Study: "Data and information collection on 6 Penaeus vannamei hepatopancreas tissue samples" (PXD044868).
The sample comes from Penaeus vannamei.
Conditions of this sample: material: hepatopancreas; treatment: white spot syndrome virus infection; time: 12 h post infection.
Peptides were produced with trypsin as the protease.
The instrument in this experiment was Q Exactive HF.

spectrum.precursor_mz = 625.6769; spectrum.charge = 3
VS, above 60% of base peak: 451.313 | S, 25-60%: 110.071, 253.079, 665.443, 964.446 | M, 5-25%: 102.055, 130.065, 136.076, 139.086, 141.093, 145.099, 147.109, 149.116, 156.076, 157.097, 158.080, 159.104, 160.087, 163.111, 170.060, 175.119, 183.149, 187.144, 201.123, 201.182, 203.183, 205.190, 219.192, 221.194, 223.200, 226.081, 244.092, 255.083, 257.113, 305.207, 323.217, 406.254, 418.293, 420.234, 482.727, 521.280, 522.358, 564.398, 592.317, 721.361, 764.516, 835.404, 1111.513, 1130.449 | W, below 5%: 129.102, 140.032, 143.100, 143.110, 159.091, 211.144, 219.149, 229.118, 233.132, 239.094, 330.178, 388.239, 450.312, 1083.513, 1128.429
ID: [iTRAQ8plex]-TN[Deamidated]AENEFVTIK[iTRAQ8plex]
Chance of being right: 99%
Modifications: an iTRAQ 8-plex tag on the N-terminus, deamidation on N2 and an iTRAQ 8-plex tag on K11
Precursor error: -8.4 ppm
Intensity explained: 39%
Cleavages seen: 10 of 10
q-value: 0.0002
Protein match: Keratin, type II cytoskeletal 1 (KRT1, P04264)
Measured neutral mass: 1874.009 Da
Residues whose order the peaks leave open: none
Annotated peaks:
102.055: Imm-E
406.254: b1
451.313: y1
521.280: b2
564.398: y2
592.317: b3
665.443: y3
721.361: b4
764.516: y4
835.404: b5
964.446: b6
1083.513: a7
1111.513: b7